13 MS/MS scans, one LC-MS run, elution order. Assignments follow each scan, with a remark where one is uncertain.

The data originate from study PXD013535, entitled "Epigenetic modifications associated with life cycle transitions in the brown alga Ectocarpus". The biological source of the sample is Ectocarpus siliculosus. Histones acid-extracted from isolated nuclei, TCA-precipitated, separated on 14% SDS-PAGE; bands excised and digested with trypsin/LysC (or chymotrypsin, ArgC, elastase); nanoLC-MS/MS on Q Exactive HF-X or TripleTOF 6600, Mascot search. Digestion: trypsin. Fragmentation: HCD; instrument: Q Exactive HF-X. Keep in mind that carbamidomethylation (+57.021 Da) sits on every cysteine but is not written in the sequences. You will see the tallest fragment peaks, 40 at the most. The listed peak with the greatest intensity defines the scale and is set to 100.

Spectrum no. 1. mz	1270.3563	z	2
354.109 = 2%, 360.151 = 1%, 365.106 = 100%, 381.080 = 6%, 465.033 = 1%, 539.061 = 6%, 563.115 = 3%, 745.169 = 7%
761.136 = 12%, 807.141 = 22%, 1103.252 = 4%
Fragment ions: none made
Top hit: not identified
Observed mass: 2538.698 Da

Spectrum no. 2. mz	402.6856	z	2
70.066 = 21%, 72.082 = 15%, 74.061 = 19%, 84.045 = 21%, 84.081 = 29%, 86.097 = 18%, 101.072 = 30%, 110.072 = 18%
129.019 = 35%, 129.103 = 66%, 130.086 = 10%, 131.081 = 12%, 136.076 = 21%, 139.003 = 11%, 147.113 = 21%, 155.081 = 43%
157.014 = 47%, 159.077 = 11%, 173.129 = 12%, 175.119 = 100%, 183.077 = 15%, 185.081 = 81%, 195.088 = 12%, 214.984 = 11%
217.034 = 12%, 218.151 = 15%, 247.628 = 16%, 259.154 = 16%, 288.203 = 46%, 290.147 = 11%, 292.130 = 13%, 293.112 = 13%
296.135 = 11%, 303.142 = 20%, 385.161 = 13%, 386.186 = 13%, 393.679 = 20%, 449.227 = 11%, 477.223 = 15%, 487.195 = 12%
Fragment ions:
303.142 → y5²⁺
292.130 → y2-H2O
293.112 → y2-NH3
487.195 → y4-NH3
183.077 → b2-NH3
477.223 → b5-H2O
101.072 → a1
393.679 → precursor-H2O²⁺
74.061 → immonium T
84.045 → immonium Q-NH3
110.072 → immonium H
136.076 → immonium Y
Top hit: QATGHQY
How sure: 0.45
Observed mass: 803.357 Da

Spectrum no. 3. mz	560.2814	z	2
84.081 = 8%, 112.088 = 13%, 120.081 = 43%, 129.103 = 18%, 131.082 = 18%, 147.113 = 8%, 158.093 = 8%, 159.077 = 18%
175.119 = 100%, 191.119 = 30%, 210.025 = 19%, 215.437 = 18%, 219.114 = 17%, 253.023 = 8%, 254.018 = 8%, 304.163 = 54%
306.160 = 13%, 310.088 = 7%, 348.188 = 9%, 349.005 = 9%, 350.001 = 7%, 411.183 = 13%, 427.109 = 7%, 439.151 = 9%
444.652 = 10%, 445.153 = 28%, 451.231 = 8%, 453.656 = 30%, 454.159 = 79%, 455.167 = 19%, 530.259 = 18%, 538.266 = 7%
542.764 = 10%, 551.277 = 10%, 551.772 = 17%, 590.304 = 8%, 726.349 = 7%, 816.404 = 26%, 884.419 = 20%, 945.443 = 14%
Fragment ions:
175.119 → y1
304.163 → y2
530.259 → y4
451.231 → y8²⁺
219.114 → b2
590.304 → b6
816.404 → b8
945.443 → b9
158.093 → y1-NH3
726.349 → y6-NH3
884.419 → y8-NH3
191.119 → a2
551.277 → precursor-H2O²⁺
551.772 → precursor-NH3²⁺
131.082 → GT-CO internal
159.077 → GT internal
112.088 → immonium R-NH3
120.081 → immonium F
Top hit: FAGTGRPEER
How sure: 0.70
Observed mass: 1118.548 Da

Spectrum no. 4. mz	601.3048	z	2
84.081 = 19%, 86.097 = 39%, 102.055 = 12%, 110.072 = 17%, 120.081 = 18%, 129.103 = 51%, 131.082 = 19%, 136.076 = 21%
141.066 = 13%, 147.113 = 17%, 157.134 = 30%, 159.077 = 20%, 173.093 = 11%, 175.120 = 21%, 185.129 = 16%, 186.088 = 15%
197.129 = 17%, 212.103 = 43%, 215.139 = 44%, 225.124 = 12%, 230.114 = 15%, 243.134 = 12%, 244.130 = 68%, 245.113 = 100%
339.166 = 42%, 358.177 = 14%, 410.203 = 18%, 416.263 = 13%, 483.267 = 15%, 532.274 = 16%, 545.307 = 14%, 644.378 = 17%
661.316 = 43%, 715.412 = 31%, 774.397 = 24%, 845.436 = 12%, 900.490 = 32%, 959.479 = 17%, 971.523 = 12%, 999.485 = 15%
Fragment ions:
147.113 → y1
532.274 → y5
661.316 → y6
774.397 → y7
845.436 → y8
959.479 → y9
243.134 → b2
129.103 → y1-H2O
225.124 → b2-H2O
339.166 → b3-H2O
410.203 → b4-H2O
102.055 → a1
215.139 → a2
84.081 → immonium K-NH3
86.097 → immonium L/I
Top hit: ELNAIEAENAK
How sure: 0.98
Chemical formula: C50H84N14O20
Intensity explained: 38%
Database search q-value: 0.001
Observed mass: 1200.595 Da

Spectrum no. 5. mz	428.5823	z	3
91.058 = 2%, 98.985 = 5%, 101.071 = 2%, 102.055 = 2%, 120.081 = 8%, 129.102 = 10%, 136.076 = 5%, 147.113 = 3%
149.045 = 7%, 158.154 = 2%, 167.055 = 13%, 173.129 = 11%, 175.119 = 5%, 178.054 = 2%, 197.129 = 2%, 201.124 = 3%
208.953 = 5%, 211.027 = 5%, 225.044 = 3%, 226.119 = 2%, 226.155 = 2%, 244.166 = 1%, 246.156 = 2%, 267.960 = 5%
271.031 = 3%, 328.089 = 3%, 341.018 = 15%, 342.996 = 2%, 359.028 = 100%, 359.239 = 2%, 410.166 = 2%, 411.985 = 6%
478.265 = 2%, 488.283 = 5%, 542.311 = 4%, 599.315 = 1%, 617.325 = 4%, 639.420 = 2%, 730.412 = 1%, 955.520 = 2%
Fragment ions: none made
Top hit: unassigned
Observed mass: 1282.725 Da

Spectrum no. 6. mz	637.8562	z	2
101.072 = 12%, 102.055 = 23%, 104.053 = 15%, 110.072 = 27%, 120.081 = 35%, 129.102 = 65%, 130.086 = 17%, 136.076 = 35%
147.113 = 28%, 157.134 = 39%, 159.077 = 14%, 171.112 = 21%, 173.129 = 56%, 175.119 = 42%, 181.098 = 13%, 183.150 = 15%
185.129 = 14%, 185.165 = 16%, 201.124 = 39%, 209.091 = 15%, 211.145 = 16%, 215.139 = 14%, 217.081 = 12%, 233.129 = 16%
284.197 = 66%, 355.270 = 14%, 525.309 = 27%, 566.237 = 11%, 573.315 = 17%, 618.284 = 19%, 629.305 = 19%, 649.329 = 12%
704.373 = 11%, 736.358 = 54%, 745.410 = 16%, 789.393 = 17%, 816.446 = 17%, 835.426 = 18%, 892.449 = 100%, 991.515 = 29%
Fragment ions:
175.119 → y1
649.329 → y6
736.358 → y7
835.426 → y8
892.449 → y9
991.515 → y10
171.112 → b2
284.197 → b3
Top hit: LGLVGVSTNATSR
How sure: 0.99
Chemical formula: C53H95N17O19
Intensity explained: 33%
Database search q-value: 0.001
Observed mass: 1273.698 Da

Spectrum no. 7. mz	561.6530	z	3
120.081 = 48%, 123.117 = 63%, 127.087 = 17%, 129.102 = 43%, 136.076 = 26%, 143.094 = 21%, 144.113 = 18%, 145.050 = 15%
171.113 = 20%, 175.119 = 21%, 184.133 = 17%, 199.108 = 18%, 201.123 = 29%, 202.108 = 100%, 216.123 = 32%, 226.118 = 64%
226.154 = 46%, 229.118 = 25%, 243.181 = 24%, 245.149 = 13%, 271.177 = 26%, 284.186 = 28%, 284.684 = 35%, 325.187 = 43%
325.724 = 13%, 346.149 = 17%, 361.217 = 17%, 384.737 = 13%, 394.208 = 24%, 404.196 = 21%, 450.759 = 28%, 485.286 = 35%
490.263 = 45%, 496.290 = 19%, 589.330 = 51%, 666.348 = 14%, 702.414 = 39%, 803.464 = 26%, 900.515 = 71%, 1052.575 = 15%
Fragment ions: none made
Top hit: unidentified
Observed mass: 1681.937 Da

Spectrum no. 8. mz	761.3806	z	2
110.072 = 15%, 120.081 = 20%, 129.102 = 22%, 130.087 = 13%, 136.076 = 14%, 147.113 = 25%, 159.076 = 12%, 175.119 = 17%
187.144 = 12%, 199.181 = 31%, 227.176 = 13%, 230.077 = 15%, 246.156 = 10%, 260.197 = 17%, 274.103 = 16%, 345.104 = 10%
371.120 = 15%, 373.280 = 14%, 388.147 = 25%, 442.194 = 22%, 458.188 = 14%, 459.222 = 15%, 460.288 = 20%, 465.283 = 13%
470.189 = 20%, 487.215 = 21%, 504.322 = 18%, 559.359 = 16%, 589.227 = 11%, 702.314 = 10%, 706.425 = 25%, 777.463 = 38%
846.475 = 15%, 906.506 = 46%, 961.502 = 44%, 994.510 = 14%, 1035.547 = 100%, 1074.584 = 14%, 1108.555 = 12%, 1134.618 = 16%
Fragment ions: none made
Top hit: no peptide assigned
Observed mass: 1520.747 Da
A peptide near this m/z would explain some peaks: IITHPNFNGNTLDNDIMLIK, charge 3, m/z 761.73; its peaks: y1 147.113, b2 227.176, y2 260.197, y3 373.280, b4 465.283, y4 504.322, y7 846.475, y8 961.502, b9 994.510, y9 1074.584, b10 1108.555

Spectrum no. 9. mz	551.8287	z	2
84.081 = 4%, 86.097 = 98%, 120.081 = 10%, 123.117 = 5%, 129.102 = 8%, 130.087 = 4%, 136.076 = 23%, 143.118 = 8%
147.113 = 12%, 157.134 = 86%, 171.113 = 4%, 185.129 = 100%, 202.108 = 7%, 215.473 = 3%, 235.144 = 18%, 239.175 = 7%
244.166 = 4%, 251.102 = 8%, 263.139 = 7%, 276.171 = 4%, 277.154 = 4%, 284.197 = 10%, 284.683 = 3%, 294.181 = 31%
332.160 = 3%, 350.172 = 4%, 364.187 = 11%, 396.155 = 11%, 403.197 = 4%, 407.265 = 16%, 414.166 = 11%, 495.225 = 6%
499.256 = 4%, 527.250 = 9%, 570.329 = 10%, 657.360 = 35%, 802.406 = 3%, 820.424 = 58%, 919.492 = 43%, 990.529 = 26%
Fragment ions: none made
Top hit: no reliable match
Observed mass: 1101.643 Da
A peptide near this m/z would explain some peaks: LAVYSYLFK, charge 2, m/z 552.31; its peaks: y1 147.113, b2 185.129, b3 284.197, y2 294.181, y3 407.265, y4 570.329, y5 657.360, y6 820.424, y7 919.492, y8 990.529

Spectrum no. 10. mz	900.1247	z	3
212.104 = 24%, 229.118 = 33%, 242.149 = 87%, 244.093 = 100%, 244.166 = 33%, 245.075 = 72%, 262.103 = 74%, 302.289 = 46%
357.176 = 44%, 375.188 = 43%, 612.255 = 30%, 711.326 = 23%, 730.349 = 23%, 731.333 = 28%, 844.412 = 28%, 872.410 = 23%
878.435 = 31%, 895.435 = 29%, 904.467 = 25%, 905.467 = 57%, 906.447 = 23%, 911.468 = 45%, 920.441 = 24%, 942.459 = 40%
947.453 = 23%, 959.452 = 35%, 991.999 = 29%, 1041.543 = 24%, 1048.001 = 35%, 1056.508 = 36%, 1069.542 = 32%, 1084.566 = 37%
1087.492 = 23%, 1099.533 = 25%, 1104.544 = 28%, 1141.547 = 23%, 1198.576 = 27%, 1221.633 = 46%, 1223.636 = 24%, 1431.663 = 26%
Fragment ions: none made
Top hit: unidentified
Observed mass: 2697.352 Da

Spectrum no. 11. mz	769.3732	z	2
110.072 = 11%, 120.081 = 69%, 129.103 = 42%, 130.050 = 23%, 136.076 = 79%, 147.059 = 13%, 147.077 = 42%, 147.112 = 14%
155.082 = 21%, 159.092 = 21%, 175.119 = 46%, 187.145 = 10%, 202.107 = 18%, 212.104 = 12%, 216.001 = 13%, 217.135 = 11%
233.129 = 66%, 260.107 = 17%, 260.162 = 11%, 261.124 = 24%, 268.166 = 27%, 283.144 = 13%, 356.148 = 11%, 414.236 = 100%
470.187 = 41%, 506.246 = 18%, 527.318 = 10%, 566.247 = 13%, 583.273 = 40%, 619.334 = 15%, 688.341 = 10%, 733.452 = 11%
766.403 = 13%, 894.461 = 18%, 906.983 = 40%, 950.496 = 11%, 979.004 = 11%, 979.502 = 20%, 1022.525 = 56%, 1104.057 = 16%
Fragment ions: none made
Top hit: unassigned
Observed mass: 1536.732 Da

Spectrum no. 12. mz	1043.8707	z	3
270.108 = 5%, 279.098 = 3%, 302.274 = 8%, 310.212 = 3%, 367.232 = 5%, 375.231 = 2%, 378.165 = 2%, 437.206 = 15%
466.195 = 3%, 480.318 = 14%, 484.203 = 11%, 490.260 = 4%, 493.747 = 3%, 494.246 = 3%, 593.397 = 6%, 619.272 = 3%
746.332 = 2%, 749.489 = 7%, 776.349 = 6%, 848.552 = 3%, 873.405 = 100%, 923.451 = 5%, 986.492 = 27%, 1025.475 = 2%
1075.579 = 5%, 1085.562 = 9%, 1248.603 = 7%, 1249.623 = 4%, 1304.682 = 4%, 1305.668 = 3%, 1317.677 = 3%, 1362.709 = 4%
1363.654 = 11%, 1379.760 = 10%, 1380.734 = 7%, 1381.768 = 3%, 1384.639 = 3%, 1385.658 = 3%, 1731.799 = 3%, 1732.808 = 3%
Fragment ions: none made
Top hit: no peptide assigned
Observed mass: 3128.590 Da

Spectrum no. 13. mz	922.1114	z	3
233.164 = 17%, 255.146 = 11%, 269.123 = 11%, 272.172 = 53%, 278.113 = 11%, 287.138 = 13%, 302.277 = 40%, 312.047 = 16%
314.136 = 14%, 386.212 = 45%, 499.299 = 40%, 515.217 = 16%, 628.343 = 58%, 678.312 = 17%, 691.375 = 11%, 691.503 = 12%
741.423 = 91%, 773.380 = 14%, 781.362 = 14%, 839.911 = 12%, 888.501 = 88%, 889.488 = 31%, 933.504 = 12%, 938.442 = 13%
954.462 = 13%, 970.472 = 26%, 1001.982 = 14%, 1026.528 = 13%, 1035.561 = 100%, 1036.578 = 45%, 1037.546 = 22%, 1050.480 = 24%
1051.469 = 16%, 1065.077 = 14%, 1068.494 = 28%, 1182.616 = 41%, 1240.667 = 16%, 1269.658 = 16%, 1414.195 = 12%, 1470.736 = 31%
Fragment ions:
272.172 → y2
386.212 → y3
499.299 → y4
628.343 → y5
741.423 → y6
888.501 → y7
1035.561 → y8
1182.616 → y9
1269.658 → y10
1470.736 → y12
287.138 → b4
678.312 → b7
954.462 → b9
1068.494 → b10
255.146 → y2-NH3
839.911 → y14-H2O²⁺
269.123 → b4-H2O
773.380 → b8-H2O
1050.480 → b10-H2O
1051.469 → b10-NH3
278.113 → YN internal
314.136 → PES internal
Top hit: GAGTVEYLYNPESNSFFFLELNPR
How sure: 0.99
Chemical formula: C128H182N30O39
Intensity explained: 68%
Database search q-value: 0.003
Observed mass: 2763.312 Da